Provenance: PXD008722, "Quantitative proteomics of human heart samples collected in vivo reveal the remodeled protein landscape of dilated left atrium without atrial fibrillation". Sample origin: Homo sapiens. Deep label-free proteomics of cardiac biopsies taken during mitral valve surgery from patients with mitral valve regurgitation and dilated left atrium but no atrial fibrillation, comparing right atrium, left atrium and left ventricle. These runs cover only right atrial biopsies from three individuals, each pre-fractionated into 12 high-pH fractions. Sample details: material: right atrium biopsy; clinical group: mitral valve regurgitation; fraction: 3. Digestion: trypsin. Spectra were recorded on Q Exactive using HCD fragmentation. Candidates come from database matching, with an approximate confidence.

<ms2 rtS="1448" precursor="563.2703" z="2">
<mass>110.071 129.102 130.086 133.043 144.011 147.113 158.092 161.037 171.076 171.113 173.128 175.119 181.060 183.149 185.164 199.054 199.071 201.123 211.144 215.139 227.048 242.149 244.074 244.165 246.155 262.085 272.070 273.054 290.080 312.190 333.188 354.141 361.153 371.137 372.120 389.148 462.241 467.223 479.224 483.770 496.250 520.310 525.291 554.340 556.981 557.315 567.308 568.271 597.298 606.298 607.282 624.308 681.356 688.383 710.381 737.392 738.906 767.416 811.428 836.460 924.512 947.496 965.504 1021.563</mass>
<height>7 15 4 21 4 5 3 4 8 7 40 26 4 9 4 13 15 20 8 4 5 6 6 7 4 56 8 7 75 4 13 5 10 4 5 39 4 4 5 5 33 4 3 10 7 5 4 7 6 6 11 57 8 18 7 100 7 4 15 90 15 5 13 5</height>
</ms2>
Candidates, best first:
#1 C(+57.02)EVLQYSAR [0.99]
Mods: carbamidomethylation on C1
Chemical formula: C47H76N14O16S
Monoisotopic mass: 1124.5284 Da
Matched intensity: 63%
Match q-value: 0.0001
Taxon: Homo sapiens
Stretches of unproven order: none
Peaks accounted for: 737.392 = y(6); 836.460 = y(7); 290.080 = b(2); 624.308 = y(5); 262.085 = a(2); 389.148 = b(3); 496.250 = y(4); 175.119 = y(1); 133.043 = a(1); 333.188 = y(3); 965.504 = y(8); 607.282 = y(5)-NH3; 361.153 = a(3); 272.070 = b(2)-H2O; 242.149 = int. LQ; 606.298 = y(5)-H2O; 479.224 = y(4)-NH3; 947.496 = y(8)-H2O; 371.137 = b(3)-H2O; 246.155 = y(2); 158.092 = y(1)-NH3